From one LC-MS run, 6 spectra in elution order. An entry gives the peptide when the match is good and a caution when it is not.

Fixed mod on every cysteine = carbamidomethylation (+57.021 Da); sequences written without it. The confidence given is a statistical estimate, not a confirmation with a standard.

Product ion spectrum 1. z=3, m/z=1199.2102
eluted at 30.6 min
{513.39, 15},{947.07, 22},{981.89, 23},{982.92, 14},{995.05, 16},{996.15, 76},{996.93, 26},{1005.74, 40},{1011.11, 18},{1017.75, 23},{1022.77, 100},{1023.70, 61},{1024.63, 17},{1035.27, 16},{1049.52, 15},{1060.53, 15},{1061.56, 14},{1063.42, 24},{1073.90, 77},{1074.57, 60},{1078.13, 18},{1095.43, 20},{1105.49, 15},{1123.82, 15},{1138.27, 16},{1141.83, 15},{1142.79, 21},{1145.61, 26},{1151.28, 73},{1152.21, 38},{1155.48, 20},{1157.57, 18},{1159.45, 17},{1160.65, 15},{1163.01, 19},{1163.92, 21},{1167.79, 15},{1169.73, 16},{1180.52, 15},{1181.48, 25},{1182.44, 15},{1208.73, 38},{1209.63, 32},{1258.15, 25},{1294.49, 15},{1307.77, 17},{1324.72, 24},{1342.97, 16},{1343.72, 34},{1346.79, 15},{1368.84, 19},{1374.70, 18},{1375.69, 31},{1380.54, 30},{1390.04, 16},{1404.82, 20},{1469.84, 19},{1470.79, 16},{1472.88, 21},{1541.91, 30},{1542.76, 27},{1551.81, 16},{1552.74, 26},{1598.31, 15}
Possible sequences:
1) FSEEGTCVAVVDERPINYCASGLHDCDIPQR at M+1: probable, 90%
Observed mass: 3594.609 Da (M+1 peak)
Stretches of unproven order: F1-E4, G5-T6, C7-A9, E13-C19, A20-H24, D25-D27, P29-R31
Fragment annotation:
* 513.39 = y4
* 1151.28 = y19^2
* 1208.73 = y20^2
* 1258.15 = y21^2
* 1294.49 = b12
* 1307.77 = y22^2
* 1346.79 = b24^2
* 1368.84 = y12
* 1472.88 = y25^2
* 1541.91 = b27^2
* 1551.81 = y27^2
* 1598.31 = b28^2

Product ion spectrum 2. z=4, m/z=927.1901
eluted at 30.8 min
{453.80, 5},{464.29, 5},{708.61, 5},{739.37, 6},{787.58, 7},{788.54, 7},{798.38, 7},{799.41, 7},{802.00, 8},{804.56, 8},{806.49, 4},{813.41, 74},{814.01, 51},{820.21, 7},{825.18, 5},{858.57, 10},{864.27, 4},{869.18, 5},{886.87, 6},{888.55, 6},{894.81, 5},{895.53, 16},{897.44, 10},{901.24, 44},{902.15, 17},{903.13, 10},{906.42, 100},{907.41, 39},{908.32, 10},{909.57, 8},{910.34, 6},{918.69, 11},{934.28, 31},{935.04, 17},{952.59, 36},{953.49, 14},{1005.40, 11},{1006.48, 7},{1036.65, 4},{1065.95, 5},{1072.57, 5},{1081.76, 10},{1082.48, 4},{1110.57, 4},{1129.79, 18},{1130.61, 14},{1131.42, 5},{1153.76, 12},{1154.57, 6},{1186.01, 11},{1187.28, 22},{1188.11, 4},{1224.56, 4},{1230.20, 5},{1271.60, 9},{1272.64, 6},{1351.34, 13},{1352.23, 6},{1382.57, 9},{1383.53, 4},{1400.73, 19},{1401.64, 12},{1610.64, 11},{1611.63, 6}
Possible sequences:
1) TLDPEHLGQN(deam)GVQREEVPAADLSDQVPDTESETK: favoured, 75%
2) TLDPEHLGQNGVQ(deam)REEVPAADLSDQVPDTESETK: outside chance, 10%
Positional isomers that this scan does not fully resolve.
Observed mass: 3704.731 Da
Fragment annotation for the first candidate:
* 453.80 = y8^2
* 464.29 = y4
* 788.54 = b7-H2O
* 806.49 = b7
* 858.57 = b24^3
* 901.24 = b25^3
* 906.42 = y8
* 907.41 = y8 M+1
* 934.28 = b26^3
* 952.59 = b17^2
* 1005.40 = y9
* 1006.48 = y9 M+1
* 1036.65 = b19^2
* 1081.76 = b30^3
* 1129.79 = b21^2
* 1153.76 = b32^3
* 1186.01 = b22^2
* 1187.28 = b33^3
* 1351.34 = b25^2
* 1400.73 = b26^2

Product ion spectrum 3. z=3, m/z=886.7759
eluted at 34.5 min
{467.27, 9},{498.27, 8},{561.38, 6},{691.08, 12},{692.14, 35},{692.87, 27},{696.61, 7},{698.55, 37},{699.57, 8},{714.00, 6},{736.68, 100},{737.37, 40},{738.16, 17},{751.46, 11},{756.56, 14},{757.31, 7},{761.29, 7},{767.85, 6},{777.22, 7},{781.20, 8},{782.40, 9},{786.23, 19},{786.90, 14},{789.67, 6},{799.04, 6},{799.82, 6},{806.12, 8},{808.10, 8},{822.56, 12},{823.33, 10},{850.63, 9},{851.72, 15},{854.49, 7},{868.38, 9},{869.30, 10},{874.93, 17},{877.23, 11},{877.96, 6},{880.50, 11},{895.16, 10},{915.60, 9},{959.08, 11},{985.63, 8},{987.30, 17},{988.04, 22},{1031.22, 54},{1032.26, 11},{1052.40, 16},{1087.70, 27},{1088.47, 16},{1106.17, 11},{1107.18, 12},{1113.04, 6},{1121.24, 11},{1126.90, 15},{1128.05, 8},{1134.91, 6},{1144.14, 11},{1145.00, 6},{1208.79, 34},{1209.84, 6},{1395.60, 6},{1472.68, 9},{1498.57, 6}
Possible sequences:
1) QIEILSGSWPEQTYKEGTQATYK at M+1: probable, 90%
Observed mass: 2657.306 Da (M+1 peak)
Stretches of unproven order: Q1-I2, P10-K23
Fragment annotation:
* 467.27 = b4-NH3
* 751.46 = y7-NH3
* 806.12 = y21^3
* 808.10 = b14-H2O^2
* 822.56 = y14^2
* 915.60 = y15^2
* 959.08 = y16^2
* 987.30 = y17^2
* 1031.22 = y18^2
* 1087.70 = y19^2
* 1144.14 = y20^2
* 1208.79 = y21^2

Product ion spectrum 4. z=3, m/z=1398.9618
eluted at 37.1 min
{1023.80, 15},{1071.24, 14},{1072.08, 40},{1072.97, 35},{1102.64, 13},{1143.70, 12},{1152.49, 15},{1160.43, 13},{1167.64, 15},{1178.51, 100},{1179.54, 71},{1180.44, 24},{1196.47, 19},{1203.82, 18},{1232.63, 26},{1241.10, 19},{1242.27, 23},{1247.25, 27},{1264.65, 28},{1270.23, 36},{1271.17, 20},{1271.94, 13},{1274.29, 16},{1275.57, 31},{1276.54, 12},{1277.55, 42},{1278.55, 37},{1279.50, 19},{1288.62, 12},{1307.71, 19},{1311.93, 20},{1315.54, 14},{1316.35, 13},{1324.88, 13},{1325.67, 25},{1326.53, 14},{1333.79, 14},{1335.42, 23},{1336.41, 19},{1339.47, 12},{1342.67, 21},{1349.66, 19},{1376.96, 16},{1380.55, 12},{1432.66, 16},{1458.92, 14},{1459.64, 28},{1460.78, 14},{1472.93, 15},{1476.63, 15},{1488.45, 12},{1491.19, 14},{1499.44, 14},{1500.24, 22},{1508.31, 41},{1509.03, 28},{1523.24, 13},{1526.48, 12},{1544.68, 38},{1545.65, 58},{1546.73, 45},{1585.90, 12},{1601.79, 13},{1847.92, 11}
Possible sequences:
1) ADGKQEQATTEDM(ox)GPAEVNEDDSDVPAVVPLSEYDAVER at M+2: uncertain, 50%
2) ADGKQEQATTEDMGP(ox)AEVNEDDSDVPAVVPLSEYDAVER at M+2: outside chance, 10%
Positional isomers that this scan does not fully resolve.
Observed mass: 4193.864 Da (M+2 peak)
Fragment annotation for the first candidate:
* 1160.43 = y21^2 or y10-H2O
* 1178.51 = y10
* 1179.54 = y10 M+1
* 1274.29 = y23^2 or b12
* 1275.57 = b24^2
* 1277.55 = y11
* 1278.55 = y11 M+1
* 1458.92 = b28^2
* 1508.31 = b29^2
* 1544.68 = y14

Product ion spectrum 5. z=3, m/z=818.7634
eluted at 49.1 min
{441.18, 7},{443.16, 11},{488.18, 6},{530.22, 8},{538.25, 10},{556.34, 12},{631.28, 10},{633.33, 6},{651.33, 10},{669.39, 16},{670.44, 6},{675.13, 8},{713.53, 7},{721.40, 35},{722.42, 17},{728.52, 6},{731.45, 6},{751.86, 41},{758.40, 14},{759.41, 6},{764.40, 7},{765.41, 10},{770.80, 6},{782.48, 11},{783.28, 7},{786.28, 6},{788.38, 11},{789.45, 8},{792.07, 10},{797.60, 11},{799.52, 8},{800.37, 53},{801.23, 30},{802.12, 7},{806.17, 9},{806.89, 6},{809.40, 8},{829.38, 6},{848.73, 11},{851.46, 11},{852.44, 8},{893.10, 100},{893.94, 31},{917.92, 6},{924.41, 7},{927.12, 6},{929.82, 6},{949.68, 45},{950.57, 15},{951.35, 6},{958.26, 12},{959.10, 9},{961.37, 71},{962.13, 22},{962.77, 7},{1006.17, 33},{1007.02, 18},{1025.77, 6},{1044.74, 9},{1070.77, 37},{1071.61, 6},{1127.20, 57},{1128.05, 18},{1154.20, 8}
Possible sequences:
1) SLLELIPELTEKEEAYTSIM(ox)K at M+1: secure, 99%
Observed mass: 2453.268 Da (M+1 peak)
Stretches of unproven order: S1-L2, P7-E14, Y16-M20
Fragment annotation:
* 443.16 = b4
* 538.25 = b5-H2O
* 556.34 = b5
* 651.33 = b6-H2O
* 669.39 = b6
* 670.44 = b6 M+1
* 751.86 = y19^3
* 758.40 = y6
* 759.41 = y6 M+1
* 829.38 = y7
* 848.73 = b15^2
* 893.10 = y15^2
* 949.68 = y16^2
* 1006.17 = y17^2
* 1070.77 = y18^2
* 1127.20 = y19^2
* 1154.20 = b20^2

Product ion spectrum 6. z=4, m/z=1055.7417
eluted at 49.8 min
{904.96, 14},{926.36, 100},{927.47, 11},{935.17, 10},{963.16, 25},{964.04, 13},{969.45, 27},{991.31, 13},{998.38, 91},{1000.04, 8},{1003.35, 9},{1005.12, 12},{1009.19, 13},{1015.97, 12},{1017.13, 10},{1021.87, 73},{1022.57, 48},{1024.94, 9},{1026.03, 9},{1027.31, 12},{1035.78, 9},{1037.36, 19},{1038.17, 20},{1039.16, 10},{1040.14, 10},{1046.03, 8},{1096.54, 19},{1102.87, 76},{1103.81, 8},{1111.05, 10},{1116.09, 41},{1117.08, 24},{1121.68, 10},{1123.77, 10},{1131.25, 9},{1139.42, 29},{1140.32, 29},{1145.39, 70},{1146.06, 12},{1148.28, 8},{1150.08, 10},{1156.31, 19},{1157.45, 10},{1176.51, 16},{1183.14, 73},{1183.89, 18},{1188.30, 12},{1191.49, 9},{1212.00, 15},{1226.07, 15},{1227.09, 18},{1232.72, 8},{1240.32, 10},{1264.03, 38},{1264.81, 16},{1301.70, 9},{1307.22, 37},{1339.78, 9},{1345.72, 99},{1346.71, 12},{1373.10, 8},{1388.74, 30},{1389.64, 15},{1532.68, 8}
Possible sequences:
1) NADENELQEIASEPDSTHVYNVAEFDLM(ox)HTVVESLTR at M+1: probable, 90%
Observed mass: 4218.938 Da (M+1 peak)
Stretches of unproven order: N1-A2, E4-E6, E9-I10, S12-E13, P14-D26, L27-R37
Fragment annotation:
* 926.36 = y24^3
* 998.38 = y26^3
* 1021.87 = y27^3
* 1102.87 = y29^3
* 1145.39 = y30^3
* 1183.14 = y31^3
* 1264.03 = b23^2 or y33^3
* 1301.70 = y11
* 1307.22 = y34^3
* 1345.72 = y35^3
* 1388.74 = y24^2

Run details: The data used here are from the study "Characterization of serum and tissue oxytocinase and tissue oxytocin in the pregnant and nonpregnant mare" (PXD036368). Sample source (organism): Equus caballus. The digestion used trypsin. Analysis was carried out on Orbitrap Fusion. Expect fragment mass errors of up to 0.5 m/z.